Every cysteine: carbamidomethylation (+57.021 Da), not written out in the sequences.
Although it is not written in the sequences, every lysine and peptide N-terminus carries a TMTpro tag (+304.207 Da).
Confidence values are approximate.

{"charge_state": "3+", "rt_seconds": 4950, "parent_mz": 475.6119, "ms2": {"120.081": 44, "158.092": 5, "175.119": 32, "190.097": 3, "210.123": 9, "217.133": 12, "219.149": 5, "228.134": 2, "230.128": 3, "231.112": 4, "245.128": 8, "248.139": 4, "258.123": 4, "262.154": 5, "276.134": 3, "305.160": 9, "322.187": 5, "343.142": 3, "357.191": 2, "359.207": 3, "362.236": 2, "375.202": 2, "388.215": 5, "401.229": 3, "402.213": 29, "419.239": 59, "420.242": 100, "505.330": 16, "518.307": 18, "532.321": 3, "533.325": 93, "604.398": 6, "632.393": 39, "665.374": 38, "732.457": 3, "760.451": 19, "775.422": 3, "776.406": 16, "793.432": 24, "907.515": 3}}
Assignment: DIVQFVPFR [99%]
PTMs: only the fixed ones | Chemical formula: C62[13C]7H106N14[15N]2O16 | Precursor error: -0.7 ppm | Explained intensity: 93% | Backbone bonds with an ion: 8 of 8 | Observed mass: 1423.814 Da
What each peak is: 175.119 y1 +R | 322.187 y2 +F | 419.239 y3 +P | 210.123 y3^2 | 518.307 y4 +V | 665.374 y5 +F | 793.432 y6 +Q | 420.242 b1 +D | 533.325 b2 +I | 632.393 b3 +V | 760.451 b4 +Q | 907.515 b5 +F | 158.092 y1-NH3 | 305.160 y2-NH3 | 401.229 y3-H2O | 402.213 y3-NH3 | 776.406 y6-NH3 | 505.330 a2 | 604.398 a3 | 732.457 a4 | 217.133 internal-PF-CO | 228.134 internal-VQ | 245.128 internal-PF | 248.139 internal-QF-CO | 276.134 internal-QF | 375.202 internal-VQF | 120.081 imm. F

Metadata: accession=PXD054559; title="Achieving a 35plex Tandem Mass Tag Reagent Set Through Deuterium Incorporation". The analysed material came from Homo sapiens. Experimental condition: material: cells. The proteins were cleaved with trypsin. Fragmentation | HCD.